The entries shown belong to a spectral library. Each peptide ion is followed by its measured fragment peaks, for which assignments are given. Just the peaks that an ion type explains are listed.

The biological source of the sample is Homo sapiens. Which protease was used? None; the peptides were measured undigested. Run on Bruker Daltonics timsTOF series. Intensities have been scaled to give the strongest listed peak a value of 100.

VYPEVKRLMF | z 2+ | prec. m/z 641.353
{235.144, 2} a2
{694.403, 6} y5
{793.472, 10} y6
{922.512, 11} y7
{985.572, 1} b8
{1001.560, 1} y8-H2O
{1019.564, 100} y8
{1165.606, 1} y9-NH3
{1182.627, 11} y9
{1281.680, 13} precursor
Match confidence: secure